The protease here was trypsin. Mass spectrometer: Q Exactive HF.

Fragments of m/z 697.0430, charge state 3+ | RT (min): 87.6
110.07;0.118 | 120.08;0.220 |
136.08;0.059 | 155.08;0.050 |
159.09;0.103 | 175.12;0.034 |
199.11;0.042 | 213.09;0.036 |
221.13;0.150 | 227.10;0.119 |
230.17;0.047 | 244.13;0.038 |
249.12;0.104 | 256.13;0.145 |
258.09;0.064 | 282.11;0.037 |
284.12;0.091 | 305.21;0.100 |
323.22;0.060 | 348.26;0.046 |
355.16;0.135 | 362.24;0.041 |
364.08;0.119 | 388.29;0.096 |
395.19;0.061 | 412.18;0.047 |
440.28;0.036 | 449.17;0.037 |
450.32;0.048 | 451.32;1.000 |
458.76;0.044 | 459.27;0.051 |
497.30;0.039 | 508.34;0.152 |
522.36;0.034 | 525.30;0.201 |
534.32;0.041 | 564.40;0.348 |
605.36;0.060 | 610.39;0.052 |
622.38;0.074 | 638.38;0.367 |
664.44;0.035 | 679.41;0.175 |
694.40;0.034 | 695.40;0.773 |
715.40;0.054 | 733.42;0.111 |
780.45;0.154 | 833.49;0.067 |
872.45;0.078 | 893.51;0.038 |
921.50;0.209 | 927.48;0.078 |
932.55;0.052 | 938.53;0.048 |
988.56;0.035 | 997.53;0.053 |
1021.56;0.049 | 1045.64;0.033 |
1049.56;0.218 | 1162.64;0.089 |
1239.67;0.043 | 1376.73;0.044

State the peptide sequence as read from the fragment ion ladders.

Precursor: m/z 697.0430; charge: 3+; neutral mass: 2088.107 Da.

y-ion ladder, read starting at the C-terminus, from H2O plus a proton (19.018):
y1 451.32: +432.30 = K(+304.21)
y2 564.40: +113.08 = L/I
y3 715.40: +151.00 = C(+47.98)
y5 927.48: +212.08 = possibly D + P (order not shown)
What remains between the final y ion and the whole peptide (MH+)? 1161.63 = an open gap

b series | from N-terminus | start H+ (1.007):
b1 362.24: +361.23 = G with the terminal +304.21
b2 525.30: +163.06 = Y
b3 638.38: +113.08 = L/I
b4 695.40: +57.02 = G
b6 921.50: +226.10 = possibly E + P (order not shown)
b7 1049.56: +128.06 = Q
b8 1162.64: +113.08 = L/I

That gives [+304.2071]-GYLG{226.10}QL{212.08}C[+47.9847]LK[+304.2071]; these steps do not settle the rest. Any L could be I.

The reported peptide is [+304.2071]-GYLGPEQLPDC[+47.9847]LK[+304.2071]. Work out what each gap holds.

Gap 226.10 -> PE (226.095)
Gap 212.08 -> PD (212.080)
Calculated mass 2088.106 Da; observed 2088.107 Da.

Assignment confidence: 0.90
Fragment annotation: 136.08 is imm Y, 155.08 is int. GP, 199.11 is int. PE-CO, 213.09 is int. PD, 227.10 is int. PE, 284.12 is int. GPE, 305.21 is whole tag, 355.16 is int. PEQ, 362.24 is b1, 364.08 is int. PDC[+47.9847], 412.18 is int. GPEQ, 451.32 is y1, 497.30 is a2, 525.30 is b2, 564.40 is y2, 610.39 is a3, 638.38 is b3, 695.40 is b4, 715.40 is y3, 893.51 is a6, 921.50 is b6, 927.48 is y5, 1021.56 is a7, 1049.56 is b7, 1162.64 is b8